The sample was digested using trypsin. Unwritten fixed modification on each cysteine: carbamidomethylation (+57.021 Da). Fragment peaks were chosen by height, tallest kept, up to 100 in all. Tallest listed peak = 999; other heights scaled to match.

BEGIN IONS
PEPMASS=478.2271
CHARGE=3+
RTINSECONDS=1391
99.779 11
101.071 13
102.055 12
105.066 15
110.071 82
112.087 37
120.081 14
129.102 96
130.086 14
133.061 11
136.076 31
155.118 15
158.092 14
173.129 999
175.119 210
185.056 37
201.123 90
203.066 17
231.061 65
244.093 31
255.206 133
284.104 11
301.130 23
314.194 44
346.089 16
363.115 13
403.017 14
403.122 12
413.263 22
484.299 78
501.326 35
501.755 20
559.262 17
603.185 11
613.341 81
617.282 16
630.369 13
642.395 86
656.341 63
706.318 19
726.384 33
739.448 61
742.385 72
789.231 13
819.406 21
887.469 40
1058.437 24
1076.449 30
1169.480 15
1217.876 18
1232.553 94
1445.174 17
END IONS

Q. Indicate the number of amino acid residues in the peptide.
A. Length: 12 residues.

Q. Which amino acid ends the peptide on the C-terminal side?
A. Arginine [R].

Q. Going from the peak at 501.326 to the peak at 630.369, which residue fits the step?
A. For a gap of 129.043, the match is glutamate (E), with residue mass 129.043.

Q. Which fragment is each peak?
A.
175.12 y1
501.33 y4
630.37 y5
887.47 y7
501.76 y8^2+
559.26 y9^2+
1232.55 y10
201.12 b2
158.09 y1-NH3
314.19 y2-NH3
413.26 y3-NH3
484.30 y4-NH3
613.34 y5-NH3
742.39 y6-NH3
173.13 a2
203.07 int. DD-CO
231.06 int. DD
244.09 int. DQ
346.09 int. DDD
101.07 Q immonium
102.06 E immonium
112.09 R-NH3 immonium

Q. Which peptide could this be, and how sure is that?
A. {"SIDDDQEEAVRR": "99%"}

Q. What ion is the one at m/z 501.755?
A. The peak at m/z 501.755 comes from y8^2+, that is, the last 8 residues (DQEEAVRR), charge 2+.

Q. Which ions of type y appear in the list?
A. y1, y4, y5, y7, y8, y9 and y10.

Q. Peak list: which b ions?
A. b2.